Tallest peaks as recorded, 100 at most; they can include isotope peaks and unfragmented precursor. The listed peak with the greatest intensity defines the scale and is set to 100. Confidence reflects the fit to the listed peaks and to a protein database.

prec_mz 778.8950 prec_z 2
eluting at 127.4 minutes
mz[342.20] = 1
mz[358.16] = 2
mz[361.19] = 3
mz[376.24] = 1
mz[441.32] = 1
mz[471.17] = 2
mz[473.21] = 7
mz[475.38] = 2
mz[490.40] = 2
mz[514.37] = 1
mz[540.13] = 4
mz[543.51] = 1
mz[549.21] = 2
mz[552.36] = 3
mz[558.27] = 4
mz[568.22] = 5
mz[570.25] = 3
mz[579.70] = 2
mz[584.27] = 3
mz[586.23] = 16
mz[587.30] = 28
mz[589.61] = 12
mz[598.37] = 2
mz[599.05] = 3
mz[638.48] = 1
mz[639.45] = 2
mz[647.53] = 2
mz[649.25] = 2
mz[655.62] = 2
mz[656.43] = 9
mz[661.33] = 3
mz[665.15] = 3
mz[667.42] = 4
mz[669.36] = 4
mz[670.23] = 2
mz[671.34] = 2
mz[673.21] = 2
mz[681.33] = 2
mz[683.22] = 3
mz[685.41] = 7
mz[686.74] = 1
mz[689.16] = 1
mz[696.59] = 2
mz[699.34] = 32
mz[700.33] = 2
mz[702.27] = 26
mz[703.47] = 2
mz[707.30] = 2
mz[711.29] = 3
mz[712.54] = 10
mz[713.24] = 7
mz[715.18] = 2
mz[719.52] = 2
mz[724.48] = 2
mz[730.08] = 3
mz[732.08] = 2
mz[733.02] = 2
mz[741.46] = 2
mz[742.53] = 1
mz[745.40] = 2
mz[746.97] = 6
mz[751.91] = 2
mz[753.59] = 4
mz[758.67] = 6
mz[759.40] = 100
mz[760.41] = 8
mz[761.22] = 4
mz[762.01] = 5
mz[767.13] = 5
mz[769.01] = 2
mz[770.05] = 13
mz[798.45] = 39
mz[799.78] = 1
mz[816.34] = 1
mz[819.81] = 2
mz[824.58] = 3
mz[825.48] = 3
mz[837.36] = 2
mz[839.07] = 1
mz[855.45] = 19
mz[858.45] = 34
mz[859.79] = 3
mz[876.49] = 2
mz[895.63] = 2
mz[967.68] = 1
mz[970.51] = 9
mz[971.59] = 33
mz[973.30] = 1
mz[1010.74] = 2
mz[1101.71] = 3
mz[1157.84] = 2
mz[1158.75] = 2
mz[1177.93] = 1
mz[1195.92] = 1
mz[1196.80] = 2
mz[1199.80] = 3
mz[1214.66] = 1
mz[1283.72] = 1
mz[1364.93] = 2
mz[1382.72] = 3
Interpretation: DLEDILVGDPESVR
Assignment confidence: 99%
Other candidates: -
Mods: none | Chemical formula: C66H109N17O26 | Calculated monoisotopic mass: 1555.7730 Da | Bonds covered: 8 of 13 | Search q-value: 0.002 | Precursor neutral mass: 1555.775 Da | Stretches of unproven order: D1-I5, S12-V13
Explained peaks:
y3 361.19
y4 490.40
a5 558.27
b5-H2O 568.22
y5-NH3 570.25
b5 586.23
y5 587.30
a6 671.34
b6-H2O 681.33
y6-NH3 685.41
b6 699.34
b6 isotope 700.33
y6 702.27
y13-H2O(2+) 712.54
y7 759.40
y7 isotope 760.41
precursor-H2O(2+) 770.05
b7 798.45
b8-H2O 837.36
b8 855.45
y8 858.45
b9 970.51
y9 971.59
b13 1382.72

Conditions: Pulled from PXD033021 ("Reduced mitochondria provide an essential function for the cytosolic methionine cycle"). The material is from Paratrimastix pyriformis. The proteins were cleaved with trypsin. Fragmentation: CID; instrument: Orbitrap Fusion. Fragment m/z values are accurate only to about 0.5.